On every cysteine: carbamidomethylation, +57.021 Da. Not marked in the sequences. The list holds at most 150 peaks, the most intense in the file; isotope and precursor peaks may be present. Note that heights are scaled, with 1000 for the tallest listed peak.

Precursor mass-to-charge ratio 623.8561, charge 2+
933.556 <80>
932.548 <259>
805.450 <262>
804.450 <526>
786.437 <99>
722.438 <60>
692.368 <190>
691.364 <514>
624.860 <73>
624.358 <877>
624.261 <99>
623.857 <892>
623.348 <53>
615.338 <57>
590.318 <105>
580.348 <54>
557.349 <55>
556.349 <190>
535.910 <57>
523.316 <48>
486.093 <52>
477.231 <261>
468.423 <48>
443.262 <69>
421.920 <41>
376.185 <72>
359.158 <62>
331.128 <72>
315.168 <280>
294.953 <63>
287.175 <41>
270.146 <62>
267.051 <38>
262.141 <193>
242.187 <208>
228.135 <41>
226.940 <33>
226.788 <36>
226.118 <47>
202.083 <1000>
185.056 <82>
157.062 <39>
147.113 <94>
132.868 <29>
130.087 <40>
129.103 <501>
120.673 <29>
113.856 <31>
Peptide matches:
  KAN(+0.98)KITITNDK: 0.99
Elemental formula: C53H95N15O19
Theoretical neutral mass: 1245.6929 Da
Bond coverage: 8 of 10
Measured neutral mass: 1245.698 Da
Assignments: y1 = 147.113, y2 = 262.141, y3 = 376.185, y4 = 477.231, y5 = 590.318, y6 = 691.364, y7 = 804.450, y8 = 932.548, b3 = 315.168, b4 = 443.262, b5 = 556.349, y1-H2O = 129.103, y1-NH3 = 130.087, y3-NH3 = 359.158, y7-H2O = 786.437, a3 = 287.175, prec-NH3^2 = 615.338, prec^2 = 623.857, int(KI) = 242.187, int(TND) = 331.128, b5+i = 557.349, prec^2+i = 624.358, prec^2+2i = 624.860, y6+i = 692.368, y7+i = 805.450, y8+i = 933.556

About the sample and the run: The sample comes from Homo sapiens. The spectra were recorded with HCD fragmentation.